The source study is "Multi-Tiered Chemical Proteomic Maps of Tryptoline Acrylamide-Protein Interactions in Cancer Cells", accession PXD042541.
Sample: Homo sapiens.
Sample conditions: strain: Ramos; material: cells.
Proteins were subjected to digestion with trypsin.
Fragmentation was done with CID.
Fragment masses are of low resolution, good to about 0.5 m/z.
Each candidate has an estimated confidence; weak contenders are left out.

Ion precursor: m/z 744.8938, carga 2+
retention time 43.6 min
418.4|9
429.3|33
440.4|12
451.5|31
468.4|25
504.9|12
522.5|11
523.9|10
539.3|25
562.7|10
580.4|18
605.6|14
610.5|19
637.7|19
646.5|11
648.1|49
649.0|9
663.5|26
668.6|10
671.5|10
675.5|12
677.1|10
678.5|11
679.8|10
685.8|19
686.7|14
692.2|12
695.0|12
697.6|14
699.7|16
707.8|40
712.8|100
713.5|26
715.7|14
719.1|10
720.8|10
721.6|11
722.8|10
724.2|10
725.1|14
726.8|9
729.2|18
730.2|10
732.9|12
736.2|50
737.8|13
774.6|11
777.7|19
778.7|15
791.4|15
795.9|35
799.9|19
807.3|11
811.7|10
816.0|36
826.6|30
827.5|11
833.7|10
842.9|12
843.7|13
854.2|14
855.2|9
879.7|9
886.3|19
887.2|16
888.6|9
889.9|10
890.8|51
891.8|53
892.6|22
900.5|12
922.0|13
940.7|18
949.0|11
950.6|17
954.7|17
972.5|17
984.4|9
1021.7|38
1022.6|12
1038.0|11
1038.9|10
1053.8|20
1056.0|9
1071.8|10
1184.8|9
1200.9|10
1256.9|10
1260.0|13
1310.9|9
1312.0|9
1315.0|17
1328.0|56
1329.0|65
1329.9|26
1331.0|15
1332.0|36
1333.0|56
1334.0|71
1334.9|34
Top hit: [TMTpro]-YAASENIFNR
Estimated confidence: 0.90
Modifications: a TMTpro tag on the N-terminus
Mass error: +2.5 ppm
Matched intensity: 17%
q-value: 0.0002
Protein's organism: Homo sapiens
Observed mass: 1487.773 Da
Residues the ladder does not order: F8-R10
Peak labels: y3-H2O 418.4, a1 or y7++ 440.4, b1 468.4, b2 539.3, b3 610.5, y5 663.5, b4 697.6, parent-H2O++ 736.2, b5 826.6, b5 M+1 827.5, y7 879.7, b6 940.7, y8 950.6, y9 1021.7, y9 M+1 1022.6, b7 1053.8